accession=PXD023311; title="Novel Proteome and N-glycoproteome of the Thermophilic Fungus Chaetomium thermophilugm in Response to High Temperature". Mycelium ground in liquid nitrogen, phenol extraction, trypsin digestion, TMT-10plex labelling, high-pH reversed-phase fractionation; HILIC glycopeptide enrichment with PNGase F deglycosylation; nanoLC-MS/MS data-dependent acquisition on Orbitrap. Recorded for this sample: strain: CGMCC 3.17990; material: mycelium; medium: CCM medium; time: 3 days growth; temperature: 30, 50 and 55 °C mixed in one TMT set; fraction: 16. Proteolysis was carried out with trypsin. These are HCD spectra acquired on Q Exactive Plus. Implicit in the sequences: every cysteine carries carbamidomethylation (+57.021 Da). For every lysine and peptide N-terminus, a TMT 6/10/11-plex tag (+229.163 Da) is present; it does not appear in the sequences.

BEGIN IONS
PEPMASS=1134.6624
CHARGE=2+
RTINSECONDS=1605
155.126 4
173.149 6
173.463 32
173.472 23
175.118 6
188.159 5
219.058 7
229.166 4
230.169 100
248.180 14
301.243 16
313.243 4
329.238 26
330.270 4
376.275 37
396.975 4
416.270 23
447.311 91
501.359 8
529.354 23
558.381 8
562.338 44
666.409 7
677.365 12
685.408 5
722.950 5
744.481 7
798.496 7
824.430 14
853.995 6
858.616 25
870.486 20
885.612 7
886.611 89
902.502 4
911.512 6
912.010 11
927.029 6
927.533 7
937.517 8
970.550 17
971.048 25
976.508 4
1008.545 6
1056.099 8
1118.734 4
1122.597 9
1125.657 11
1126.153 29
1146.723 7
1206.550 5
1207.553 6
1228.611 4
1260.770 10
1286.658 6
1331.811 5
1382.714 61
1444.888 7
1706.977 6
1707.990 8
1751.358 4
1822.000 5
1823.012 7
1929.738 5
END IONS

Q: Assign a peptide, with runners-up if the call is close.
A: VSIKPYNALFDDAK (prob. 99%)

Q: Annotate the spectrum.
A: intact tag (230.169), a1 (301.243), b1 (329.238), y1 (376.275), b2 (416.270), y2 (447.311), a3 (501.359), b3 (529.354), internal-SIK (558.381), y3 (562.338), b8++ (666.409), y4 (677.365), b9++ (722.950), y5 (824.430), b11++ (853.995), a4 (858.616), y11++ (870.486), b4 (886.611), b12-H2O++ (902.502), b12++ (911.512), b12++ M+1 (912.010), y12++ (927.029), y12++ M+1 (927.533), y6 (937.517), y13++ (970.550), y13++ M+1 (971.048), y7 (1008.545), a6 (1118.734), y8 (1122.597), prec-H2O++ (1125.657), prec-NH3++ (1126.153), b6 (1146.723), b7 (1260.770), b8 (1331.811), y10 (1382.714), b9 (1444.888), b11 (1706.977), b11 M+1 (1707.990), b12 (1822.000), b12 M+1 (1823.012)